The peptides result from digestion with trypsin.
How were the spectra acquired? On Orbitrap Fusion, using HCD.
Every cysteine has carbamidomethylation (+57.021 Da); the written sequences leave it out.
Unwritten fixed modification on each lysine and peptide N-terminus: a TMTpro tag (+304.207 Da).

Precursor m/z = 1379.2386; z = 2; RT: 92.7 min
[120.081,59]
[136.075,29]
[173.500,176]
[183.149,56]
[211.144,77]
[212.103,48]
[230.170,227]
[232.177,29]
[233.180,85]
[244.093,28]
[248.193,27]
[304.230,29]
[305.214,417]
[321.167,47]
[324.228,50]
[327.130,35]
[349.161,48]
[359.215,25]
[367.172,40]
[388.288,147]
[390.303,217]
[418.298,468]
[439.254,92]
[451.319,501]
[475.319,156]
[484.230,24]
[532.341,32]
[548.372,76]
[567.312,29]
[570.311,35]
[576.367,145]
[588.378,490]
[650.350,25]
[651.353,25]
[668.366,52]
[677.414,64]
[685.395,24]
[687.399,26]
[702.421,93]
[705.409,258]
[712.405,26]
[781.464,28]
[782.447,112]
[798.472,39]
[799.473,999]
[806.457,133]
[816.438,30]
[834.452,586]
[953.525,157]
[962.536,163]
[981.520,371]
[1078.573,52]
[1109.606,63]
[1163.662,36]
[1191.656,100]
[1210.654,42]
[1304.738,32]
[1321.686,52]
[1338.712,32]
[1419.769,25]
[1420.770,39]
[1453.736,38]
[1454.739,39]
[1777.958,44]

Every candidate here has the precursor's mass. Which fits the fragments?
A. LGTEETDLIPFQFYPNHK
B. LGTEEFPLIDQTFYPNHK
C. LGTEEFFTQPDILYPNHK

The answer is B, LGTEEFPLIDQTFYPNHK. Matches among the b and y ions: 11 for A, 19 for B and 12 for C.

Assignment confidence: 99%
Ions assigned: y4 at 799.473; b5 at 834.452; y1 at 451.319; y2 at 588.378; b1 at 418.298; intact tag at 305.214; b6 at 981.520; b4 at 705.409; a1 at 390.303; y5 at 962.536; a6 at 953.525; b2 at 475.319; b3 at 576.367; a5 at 806.457; y4-NH3 at 782.447; b8 at 1191.656; y3 at 702.421; int(PLID) at 439.254; int(PL) at 211.144; a3 at 548.372; a4 at 677.414; y6 at 1109.606; immonium F at 120.081; int(PL-CO) at 183.149; b7 at 1078.573; y8-NH3 at 1321.686; int(PLI) at 324.228; int(PNH) at 349.161; int(PN) at 212.103; y7 at 1210.654; y9 M+1 at 1454.739; b10 M+1 at 1420.770; y9 at 1453.736; a8 at 1163.662; y8 at 1338.712; b9 at 1304.738; b5-H2O at 816.438; int(PLIDQ) at 567.312; immonium Y at 136.075; y4-H2O at 781.464; int(DQ) at 244.093; b4-H2O at 687.399; b10 at 1419.769; y3-NH3 at 685.395